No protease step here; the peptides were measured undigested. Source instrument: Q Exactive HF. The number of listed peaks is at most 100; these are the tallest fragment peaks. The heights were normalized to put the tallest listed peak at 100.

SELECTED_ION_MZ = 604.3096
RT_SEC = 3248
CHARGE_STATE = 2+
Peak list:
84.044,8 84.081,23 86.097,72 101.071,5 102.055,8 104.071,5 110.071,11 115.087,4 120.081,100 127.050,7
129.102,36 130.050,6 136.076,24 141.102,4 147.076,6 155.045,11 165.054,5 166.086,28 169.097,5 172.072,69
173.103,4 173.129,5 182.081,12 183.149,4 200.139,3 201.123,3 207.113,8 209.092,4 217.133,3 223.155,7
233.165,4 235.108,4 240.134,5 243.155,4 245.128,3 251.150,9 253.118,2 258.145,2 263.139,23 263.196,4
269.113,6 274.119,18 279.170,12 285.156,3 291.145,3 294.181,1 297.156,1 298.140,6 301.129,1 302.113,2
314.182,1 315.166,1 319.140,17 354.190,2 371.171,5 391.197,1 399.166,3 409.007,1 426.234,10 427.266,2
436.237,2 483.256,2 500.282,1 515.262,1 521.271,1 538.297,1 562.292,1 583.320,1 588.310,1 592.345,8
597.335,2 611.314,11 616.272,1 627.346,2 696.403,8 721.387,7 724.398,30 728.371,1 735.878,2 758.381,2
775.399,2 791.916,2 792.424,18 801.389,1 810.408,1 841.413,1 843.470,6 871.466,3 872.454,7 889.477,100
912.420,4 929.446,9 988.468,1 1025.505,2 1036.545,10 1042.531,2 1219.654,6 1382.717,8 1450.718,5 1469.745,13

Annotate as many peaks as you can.
immonium E-H2O	84.044
immonium K-NH3	84.081
immonium L/I	86.097
immonium Q	101.071
immonium E	102.055
immonium F	120.081
internal PA-CO	141.102
b2-NH3	155.045
y1	166.086
internal PA	169.097
b2	172.072
internal FP-CO	217.133
internal EK-H2O	240.134
internal FP	245.128
internal EK	258.145
y2	279.170
a3	291.145
internal EKG-H2O	297.156
internal PAE	298.140
b3-H2O	301.129
b3-NH3	302.113
internal KGQ	314.182
internal EKG	315.166
b3	319.140
b4-NH3	399.166
internal PAEK	426.234
internal KGQL	427.266
y8-H2O++	436.237
internal PAEKG	483.256
y5	592.345
internal PAEKGQ	611.314
b6	616.272
y6	721.387
y7-NH3	775.399
y7	792.424
b8	801.389
y8-H2O	871.466
y8-NH3	872.454
y8	889.477
b9-NH3	912.420
b9	929.446
b10-NH3	1025.505
y9	1036.545
b10	1042.531

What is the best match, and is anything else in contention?
GNFPAEKGQLF
Confidence in the match: 99%

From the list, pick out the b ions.
b2, b3, b6, b8, b9 and b10.

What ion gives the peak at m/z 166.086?
Ion: y1. m/z: 166.086. Corresponds to the last residue (F), charge 1+.

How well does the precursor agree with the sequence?
Computed m/z 604.3089, giving +1.1 ppm error.